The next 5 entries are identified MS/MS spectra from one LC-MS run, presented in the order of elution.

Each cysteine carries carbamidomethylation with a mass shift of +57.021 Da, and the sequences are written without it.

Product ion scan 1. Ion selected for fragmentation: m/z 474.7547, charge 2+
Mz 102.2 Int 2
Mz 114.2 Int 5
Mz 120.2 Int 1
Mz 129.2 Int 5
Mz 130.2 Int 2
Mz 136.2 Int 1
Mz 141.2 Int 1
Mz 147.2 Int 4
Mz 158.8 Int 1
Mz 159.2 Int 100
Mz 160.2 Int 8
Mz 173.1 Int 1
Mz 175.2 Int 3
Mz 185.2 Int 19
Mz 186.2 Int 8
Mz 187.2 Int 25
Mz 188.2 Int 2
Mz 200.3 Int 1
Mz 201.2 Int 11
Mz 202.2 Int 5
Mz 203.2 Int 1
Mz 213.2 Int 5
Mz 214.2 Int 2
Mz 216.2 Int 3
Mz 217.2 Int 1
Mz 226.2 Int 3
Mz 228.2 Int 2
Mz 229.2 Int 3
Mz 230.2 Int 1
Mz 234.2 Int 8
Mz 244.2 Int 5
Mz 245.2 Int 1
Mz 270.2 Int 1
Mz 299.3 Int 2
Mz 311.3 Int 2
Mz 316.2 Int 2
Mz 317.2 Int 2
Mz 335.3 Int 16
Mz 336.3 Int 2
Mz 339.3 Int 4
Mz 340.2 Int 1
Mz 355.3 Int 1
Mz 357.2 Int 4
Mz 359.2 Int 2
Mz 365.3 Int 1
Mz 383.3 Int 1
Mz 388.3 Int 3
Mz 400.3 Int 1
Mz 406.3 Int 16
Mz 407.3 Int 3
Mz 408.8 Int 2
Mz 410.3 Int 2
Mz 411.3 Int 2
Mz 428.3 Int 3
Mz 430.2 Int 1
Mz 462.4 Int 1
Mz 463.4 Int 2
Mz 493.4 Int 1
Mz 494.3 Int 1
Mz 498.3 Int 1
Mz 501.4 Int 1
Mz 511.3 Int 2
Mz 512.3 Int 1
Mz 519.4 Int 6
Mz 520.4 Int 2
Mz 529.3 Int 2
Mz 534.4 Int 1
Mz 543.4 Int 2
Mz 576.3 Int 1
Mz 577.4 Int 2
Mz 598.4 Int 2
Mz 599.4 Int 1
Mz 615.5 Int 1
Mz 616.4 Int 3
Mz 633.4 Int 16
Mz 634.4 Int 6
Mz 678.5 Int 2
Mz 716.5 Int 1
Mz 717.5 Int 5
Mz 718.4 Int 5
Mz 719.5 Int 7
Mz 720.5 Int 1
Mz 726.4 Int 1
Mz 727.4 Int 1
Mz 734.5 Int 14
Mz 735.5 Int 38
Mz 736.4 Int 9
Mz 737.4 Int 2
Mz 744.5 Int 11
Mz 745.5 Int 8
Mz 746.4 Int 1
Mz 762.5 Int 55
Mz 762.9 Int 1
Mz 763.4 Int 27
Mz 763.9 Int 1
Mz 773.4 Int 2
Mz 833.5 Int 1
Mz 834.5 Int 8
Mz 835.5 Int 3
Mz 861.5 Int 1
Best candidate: SVENLATSK
Match confidence: almost certain
Calculated mass: 947.4924 Da
Explained intensity: 49%
Bond coverage: 7 of 8
Order taken from the database: S1-V2
Marked peaks: 159.2: a(2), 762.5: y(7), 187.2: b(2), 335.3: y(3), 406.3: y(4), 633.4: y(6), 744.5: y(7)-18, 234.2: y(2), 519.4: y(5), 634.4: y(6) 13C, 129.2: y(1)-18, 147.2: y(1), 388.3: y(4)-18, 407.3: y(4) 13C, 216.2: y(2)-18, 616.4: y(6)-17, 316.2: b(3), 520.4: y(5) 13C

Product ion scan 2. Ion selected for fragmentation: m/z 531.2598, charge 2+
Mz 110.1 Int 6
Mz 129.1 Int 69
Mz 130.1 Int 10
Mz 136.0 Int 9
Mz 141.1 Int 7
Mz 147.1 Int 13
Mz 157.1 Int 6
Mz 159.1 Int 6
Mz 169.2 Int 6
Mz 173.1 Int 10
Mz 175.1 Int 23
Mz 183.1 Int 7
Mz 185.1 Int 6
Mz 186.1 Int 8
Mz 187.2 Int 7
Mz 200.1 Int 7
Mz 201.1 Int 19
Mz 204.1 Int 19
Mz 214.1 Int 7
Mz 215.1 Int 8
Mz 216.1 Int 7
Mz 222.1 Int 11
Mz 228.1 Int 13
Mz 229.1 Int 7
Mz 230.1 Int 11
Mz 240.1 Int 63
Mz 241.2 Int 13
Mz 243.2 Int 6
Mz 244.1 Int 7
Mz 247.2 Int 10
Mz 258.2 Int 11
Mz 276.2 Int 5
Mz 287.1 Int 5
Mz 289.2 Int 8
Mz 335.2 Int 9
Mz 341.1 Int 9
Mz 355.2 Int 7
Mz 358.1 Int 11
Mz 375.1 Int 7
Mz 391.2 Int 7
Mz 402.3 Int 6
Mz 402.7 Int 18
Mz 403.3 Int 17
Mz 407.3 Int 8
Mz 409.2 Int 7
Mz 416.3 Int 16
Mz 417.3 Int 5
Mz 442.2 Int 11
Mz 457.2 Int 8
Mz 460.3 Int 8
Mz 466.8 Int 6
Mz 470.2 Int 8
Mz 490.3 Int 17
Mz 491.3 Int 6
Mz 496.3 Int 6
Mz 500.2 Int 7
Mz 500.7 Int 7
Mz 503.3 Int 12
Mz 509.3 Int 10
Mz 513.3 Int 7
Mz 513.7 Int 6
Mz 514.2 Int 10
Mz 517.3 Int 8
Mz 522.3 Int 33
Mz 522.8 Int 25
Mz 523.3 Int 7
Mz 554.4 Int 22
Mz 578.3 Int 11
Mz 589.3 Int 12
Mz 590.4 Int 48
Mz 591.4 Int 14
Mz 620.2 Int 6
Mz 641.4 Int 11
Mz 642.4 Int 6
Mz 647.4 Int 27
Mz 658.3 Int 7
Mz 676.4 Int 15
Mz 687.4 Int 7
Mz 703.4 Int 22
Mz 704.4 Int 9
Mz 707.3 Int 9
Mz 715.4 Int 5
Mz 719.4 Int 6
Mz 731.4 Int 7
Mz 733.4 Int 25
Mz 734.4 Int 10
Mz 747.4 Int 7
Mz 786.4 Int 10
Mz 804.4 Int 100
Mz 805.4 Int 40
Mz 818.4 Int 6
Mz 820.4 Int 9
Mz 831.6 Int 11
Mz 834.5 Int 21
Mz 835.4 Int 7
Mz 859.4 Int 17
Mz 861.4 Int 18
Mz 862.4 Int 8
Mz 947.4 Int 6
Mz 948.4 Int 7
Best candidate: EKPEGWMGK
Match confidence: almost certain
Calculated mass: 1060.5012 Da
Explained intensity: 34%
Bond coverage: 6 of 8
Order taken from the database: E1-K2, G5-W6
Marked peaks: 804.4: y(7), 129.1: y(1)-18, 240.1: b(2)-18, 805.4: y(7) 13C, 522.3: precursor-18(2+), 204.1: y(2), 402.7: y(7)(2+), 147.1: y(1), 258.2: b(2), 230.1: a(2), 578.3: y(5), 786.4: y(7)-18, 707.3: y(6), 335.2: y(3), 186.1: y(2)-18, 355.2: b(3), 159.1: immonium W

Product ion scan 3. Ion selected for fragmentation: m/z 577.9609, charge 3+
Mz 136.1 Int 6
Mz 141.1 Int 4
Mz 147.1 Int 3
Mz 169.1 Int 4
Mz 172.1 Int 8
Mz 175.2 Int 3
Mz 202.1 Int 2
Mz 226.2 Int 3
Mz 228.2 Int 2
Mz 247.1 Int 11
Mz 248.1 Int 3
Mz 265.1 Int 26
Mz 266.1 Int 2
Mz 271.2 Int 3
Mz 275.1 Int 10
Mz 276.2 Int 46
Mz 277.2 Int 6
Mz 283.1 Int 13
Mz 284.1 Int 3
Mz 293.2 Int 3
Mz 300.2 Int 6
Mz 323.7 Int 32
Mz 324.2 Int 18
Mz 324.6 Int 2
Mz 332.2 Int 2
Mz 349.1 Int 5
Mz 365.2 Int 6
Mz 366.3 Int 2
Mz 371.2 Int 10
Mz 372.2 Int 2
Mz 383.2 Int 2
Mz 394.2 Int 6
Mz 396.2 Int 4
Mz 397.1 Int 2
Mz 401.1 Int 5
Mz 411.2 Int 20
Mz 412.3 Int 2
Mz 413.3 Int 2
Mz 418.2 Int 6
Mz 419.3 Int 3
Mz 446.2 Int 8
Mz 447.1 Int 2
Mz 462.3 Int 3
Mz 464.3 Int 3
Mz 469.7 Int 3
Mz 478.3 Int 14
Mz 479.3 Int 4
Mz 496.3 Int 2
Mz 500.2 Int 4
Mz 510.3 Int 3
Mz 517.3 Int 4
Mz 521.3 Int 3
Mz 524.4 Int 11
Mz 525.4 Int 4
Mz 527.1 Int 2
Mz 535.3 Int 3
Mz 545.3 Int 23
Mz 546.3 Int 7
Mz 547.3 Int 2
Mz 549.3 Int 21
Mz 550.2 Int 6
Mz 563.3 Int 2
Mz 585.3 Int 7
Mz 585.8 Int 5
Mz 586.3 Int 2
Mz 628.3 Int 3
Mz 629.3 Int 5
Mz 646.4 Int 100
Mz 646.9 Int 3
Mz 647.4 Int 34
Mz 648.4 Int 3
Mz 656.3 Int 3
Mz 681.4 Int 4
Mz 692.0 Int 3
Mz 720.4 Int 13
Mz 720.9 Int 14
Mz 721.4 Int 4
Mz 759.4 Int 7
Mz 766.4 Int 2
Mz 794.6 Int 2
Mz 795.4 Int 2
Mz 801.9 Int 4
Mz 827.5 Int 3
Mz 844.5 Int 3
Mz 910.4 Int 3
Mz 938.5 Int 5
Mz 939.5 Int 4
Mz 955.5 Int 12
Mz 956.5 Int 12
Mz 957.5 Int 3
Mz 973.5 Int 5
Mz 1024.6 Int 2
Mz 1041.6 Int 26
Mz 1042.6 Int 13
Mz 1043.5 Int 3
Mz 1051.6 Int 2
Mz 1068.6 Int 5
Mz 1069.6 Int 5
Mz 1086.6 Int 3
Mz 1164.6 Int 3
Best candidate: EYGNVKPGQLPASDTR
Match confidence: almost certain
Calculated mass: 1730.8588 Da
Explained intensity: 53%
Bond coverage: 12 of 15
Order taken from the database: P7-Q9, S13-D14
Marked peaks: 646.4: y(6), 276.2: y(2), 323.7: y(6)(2+), 1041.6: y(10), 265.1: a(2), 545.3: b(5)-18, 549.3: y(5), 478.3: y(4), 1042.6: y(10) 13C, 956.5: b(9)-17, 955.5: b(9)-18, 275.1: b(2)-18 or y(5)(2+), 446.2: b(4)-18, 759.4: y(7), 550.2: y(5) 13C, 136.1: immonium Y, 629.3: y(6)-17, 973.5: b(9), 479.3: y(4) 13C, 801.9: y(15)(2+), 521.3: y(10)(2+), 464.3: b(4), 175.2: y(1), 957.5: b(9)-17 13C, 293.2: b(2), 692.0: y(13)(2+), 1086.6: b(10), 563.3: b(5), 447.1: b(4)-18 13C, 332.2: b(3)-18

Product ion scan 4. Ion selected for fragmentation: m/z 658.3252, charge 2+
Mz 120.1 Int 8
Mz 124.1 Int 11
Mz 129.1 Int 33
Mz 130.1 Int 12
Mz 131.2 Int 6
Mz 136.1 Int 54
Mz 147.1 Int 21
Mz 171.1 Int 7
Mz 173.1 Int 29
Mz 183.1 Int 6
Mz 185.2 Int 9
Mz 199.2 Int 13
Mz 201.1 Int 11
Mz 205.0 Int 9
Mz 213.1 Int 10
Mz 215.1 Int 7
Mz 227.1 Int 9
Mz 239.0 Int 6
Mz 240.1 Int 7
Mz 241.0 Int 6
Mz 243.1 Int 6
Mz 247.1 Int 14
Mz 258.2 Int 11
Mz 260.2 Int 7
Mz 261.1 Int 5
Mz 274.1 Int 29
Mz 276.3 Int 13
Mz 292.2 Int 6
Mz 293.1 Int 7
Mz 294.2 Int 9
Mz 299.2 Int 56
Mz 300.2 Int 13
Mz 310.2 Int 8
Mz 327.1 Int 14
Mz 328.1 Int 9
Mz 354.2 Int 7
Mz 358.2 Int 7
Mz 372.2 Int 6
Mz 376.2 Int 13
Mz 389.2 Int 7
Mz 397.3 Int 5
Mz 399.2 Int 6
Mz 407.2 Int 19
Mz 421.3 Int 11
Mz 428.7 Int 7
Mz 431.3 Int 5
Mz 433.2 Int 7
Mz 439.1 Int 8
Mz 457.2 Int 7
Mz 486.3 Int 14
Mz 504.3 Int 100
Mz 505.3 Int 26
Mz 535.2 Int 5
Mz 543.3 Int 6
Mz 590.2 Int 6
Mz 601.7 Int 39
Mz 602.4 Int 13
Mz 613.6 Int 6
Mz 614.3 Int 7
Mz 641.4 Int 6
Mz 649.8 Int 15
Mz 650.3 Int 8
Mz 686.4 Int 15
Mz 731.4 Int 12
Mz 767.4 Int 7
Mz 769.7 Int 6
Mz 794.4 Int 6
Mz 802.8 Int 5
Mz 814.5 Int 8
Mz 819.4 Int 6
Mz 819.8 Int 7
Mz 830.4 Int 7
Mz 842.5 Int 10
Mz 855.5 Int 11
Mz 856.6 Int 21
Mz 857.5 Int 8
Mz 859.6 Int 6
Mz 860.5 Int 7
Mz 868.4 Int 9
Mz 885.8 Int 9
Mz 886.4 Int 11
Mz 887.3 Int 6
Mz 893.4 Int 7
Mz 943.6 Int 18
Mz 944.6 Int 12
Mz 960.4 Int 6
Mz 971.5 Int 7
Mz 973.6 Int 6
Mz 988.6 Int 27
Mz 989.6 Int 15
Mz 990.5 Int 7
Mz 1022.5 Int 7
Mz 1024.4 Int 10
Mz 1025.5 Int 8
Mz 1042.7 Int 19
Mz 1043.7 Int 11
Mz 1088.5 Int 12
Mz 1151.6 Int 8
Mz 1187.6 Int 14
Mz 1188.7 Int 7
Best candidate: YYEQNIPPYK selected as M+1
Match confidence: highly likely
Next best: KYTEEEIEFK [less likely]
Different peptides fit this precursor.
Calculated mass: 1313.6292 Da
Explained intensity: 33%
Bond coverage: 8 of 9
Order taken from the database: N5-I6
Marked peaks for the leading candidate: 504.3: y(4), 299.2: a(2), 129.1: y(1)-18, 988.6: y(8), 505.3: y(4) 13C, 147.1: y(1), 407.2: y(3), 989.6: y(8) 13C, 327.1: b(2), 486.3: y(4)-18, 731.4: y(6), 842.5: y(7)-17, 1151.6: y(9), 310.2: y(2), 389.2: y(3)-18, 293.1: y(2)-17, 971.5: y(8)-17, 859.6: y(7), 292.2: y(2)-18, 794.4: b(6)-17

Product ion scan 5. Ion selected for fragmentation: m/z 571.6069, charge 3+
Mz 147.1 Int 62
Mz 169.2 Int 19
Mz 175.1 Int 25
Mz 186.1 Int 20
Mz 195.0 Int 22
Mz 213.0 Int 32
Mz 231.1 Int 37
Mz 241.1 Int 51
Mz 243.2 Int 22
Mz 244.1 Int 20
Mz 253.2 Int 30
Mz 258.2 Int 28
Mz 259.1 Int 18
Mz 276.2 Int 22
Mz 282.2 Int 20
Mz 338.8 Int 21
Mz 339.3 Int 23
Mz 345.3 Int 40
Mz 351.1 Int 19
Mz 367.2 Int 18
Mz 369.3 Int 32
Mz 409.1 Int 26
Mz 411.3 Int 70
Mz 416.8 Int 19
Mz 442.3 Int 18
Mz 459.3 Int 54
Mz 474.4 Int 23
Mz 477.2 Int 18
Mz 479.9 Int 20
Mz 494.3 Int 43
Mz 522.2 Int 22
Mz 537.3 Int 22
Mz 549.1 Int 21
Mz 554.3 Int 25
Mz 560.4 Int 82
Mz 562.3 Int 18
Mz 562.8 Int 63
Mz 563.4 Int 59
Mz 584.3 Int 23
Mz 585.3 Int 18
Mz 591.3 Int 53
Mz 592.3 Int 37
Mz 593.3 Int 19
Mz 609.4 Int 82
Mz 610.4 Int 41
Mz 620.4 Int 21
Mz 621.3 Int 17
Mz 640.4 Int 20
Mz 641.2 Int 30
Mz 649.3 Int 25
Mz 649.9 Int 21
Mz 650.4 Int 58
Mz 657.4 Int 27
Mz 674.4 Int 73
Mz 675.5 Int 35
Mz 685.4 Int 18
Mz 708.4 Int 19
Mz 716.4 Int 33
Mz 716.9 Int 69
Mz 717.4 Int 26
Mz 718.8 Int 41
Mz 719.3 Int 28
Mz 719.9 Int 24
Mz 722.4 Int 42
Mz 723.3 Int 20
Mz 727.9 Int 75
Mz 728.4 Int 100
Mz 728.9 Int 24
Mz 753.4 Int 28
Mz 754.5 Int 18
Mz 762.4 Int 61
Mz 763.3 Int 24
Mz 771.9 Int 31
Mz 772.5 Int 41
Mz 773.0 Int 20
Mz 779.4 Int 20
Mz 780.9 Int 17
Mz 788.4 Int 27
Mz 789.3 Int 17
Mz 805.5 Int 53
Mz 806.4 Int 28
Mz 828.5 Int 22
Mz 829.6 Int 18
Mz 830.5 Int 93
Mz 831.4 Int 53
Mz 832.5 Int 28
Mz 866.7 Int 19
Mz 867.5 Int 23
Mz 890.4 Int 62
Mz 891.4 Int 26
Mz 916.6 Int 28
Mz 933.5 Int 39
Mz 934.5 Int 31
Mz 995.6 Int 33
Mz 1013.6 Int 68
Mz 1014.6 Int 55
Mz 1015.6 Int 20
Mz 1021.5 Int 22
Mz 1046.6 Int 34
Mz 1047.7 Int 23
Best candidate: EEGVDHIQMNTNGIR
Match confidence: almost certain
Calculated mass: 1711.7948 Da
Explained intensity: 20%
Bond coverage: 10 of 14
Order taken from the database: G3-V4, D5-H6, G13-I14
Marked peaks: 560.4: y(5), 727.9: y(13)(2+), 674.4: y(6), 459.3: y(4), 805.5: y(7), 345.3: y(3), 933.5: y(8), 231.1: a(2), 675.5: y(6) 13C, 1046.6: y(9), 806.4: y(7) 13C, 657.4: y(6)-17, 175.1: y(1), 649.3: b(6)-18, 1047.7: y(9) 13C, 649.9: y(11)(2+), 442.3: y(4)-17

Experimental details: Biological source: Nitrosopumilus maritimus SCM1. Sample conditions: strain: SCM1; material: whole cells; medium: trace metal clean medium with 1 mM ammonia. The proteins were cleaved with trypsin. The measurements were made on Orbitrap Fusion. Fragment tolerance: 0.5 m/z.